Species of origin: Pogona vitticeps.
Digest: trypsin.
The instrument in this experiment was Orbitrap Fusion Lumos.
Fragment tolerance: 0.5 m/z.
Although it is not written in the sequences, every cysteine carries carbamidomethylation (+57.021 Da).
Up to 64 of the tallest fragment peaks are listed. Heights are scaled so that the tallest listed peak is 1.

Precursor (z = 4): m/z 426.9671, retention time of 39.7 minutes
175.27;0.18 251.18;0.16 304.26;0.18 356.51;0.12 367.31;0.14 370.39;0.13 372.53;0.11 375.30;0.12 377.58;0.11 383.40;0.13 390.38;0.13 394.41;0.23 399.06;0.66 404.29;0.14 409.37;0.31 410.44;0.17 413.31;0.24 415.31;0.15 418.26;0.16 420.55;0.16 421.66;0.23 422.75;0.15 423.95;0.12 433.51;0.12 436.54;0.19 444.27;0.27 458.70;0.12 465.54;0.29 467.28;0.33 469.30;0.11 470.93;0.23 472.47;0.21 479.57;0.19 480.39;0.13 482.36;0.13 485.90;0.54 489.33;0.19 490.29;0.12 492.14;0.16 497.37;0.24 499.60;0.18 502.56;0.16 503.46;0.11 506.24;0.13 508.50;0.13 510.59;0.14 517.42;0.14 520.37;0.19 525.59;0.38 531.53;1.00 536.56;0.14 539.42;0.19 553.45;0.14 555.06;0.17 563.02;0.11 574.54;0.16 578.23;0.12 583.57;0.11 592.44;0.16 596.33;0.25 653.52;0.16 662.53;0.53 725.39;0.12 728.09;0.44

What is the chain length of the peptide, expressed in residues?
The peptide is 13 residues long.

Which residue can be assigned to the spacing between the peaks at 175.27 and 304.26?
The residue matching the gap of 128.99 is glutamate (E), residue mass 129.04.

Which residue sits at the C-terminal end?
Arginine [R].

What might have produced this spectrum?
{"LHMSNRKLEEYER": "99%"}

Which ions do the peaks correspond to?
{"y12(3+)": 531.53, "y11(3+)": 485.90, "y10(2+)": 662.53, "y11(2+)": 728.09, "y3": 467.28, "y4": 596.33, "y1": 175.27, "y2": 304.26, "b2": 251.18, "b6(2+)": 370.39, "y5": 725.39, "b4": 469.30}

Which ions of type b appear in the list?
b2, b4 and b6.

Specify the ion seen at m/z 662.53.
The peak at m/z 662.53 is assigned to y10(2+), which represents the last 10 residues (SNRKLEEYER), charge 2+.